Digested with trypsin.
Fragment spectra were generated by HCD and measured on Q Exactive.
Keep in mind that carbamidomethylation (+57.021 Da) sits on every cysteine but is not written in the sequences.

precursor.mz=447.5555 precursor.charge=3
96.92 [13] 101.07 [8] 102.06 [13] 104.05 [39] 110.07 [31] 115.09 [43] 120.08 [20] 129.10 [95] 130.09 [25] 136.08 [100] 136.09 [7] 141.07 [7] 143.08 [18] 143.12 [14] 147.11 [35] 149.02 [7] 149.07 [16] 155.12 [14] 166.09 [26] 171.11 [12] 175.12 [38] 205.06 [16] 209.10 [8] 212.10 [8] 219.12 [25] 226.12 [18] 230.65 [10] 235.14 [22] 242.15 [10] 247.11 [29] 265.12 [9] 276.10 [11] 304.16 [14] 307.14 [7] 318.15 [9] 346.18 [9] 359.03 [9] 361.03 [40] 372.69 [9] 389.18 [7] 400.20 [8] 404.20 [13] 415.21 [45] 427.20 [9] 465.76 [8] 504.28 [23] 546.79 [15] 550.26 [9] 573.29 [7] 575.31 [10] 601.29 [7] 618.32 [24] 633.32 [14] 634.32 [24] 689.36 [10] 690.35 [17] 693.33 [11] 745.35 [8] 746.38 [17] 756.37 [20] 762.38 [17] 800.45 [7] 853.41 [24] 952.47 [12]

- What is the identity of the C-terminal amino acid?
  Lysine, i.e. K.

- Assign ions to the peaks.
  104.05: imm M
115.09: a2
129.10: y1-H2O
130.09: y1-NH3
136.08: imm Y
143.08: b2
147.11: y1
230.65: y4^2
242.15: b3
318.15: internal-AVM[Oxidation]
346.18: internal-VM[Oxidation]V
389.18: b4
400.20: y10^3
427.20: y7^2
550.26: y9^2
575.31: y5
633.32: b6-H2O
690.35: y6
853.41: y7
952.47: y8

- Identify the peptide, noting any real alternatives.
  AAVM[Oxidation]VYDDANKK
Match probability: 0.99